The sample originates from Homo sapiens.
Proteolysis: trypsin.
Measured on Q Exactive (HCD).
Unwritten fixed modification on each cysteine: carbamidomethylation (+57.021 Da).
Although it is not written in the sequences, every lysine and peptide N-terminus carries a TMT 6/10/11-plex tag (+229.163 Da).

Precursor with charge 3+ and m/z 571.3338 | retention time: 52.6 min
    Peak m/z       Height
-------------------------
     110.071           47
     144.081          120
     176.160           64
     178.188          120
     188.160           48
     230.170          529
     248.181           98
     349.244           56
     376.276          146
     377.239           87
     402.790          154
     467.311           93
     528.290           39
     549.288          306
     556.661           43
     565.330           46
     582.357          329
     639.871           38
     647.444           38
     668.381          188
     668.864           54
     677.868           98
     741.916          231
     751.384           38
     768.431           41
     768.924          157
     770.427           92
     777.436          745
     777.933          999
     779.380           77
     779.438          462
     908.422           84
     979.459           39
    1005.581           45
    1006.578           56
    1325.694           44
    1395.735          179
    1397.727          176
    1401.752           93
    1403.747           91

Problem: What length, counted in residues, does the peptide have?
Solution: 9 residues.

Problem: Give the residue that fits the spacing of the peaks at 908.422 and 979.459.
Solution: Gap 71.037: alanine (A), residue mass 71.037.

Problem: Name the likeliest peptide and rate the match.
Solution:
- FGDTEEAKK 0.99

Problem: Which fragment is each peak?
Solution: 230.170 [intact tag] | 349.244 [a1] | 376.276 [y1] | 377.239 [b1] | 402.790 [y3++] | 467.311 [y4++] | 549.288 [b3] | 565.330 [precursor-H2O+++] | 582.357 [y6++] | 639.871 [y7++] | 668.381 [y8++] | 668.864 [b8++] | 751.384 [a5] | 779.380 [b5] | 908.422 [b6] | 979.459 [b7]